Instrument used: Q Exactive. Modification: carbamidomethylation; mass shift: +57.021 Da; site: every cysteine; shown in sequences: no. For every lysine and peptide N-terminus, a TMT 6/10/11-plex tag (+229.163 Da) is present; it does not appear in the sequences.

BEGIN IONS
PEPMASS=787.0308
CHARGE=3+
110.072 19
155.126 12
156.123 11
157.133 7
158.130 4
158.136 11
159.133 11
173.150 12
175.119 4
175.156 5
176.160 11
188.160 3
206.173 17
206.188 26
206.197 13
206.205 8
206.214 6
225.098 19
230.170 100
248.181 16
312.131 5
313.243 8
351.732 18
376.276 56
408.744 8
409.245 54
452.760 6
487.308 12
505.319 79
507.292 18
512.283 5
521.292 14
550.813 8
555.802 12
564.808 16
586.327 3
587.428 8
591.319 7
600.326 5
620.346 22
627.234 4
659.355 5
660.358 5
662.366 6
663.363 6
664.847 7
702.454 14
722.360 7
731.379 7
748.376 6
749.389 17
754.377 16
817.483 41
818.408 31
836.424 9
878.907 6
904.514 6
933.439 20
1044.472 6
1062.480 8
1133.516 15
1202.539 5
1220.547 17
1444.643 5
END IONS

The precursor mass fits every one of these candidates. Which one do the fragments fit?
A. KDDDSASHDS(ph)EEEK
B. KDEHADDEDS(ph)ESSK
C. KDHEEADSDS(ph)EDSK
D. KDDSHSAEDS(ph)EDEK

Which one? D, KDDSHSAEDS(ph)EDEK.

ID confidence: very high, 99%
Labelled peaks:
- 230.170: intact tag
- 505.319: y2
- 376.276: y1
- 409.245: b3(2+)
- 817.483: b3
- 818.408: y5-98
- 620.346: y3
- 933.439: y6-98
- 110.072: immonium H
- 225.098: internal-SH
- 351.732: b2(2+)
- 749.389: y4
- 1220.547: y9-98
- 564.808: b6(2+)
- 754.377: precursor-98(3+)
- 1133.516: y8-98
- 702.454: b2
- 521.292: b5(2+)
- 487.308: y2-18
- 555.802: b6-18(2+)
- 1062.480: y7-98
- 587.428: b1
- 722.360: b9(2+)
- 591.319: b7-18(2+)
- 731.379: y4-18
- 664.847: b8(2+)
- 904.514: b4
- 452.760: b4(2+)
- 878.907: b12-98(2+)
- 600.326: b7(2+)
- 512.283: b5-18(2+)
- 1444.643: y11-98
- 312.131: internal-SHS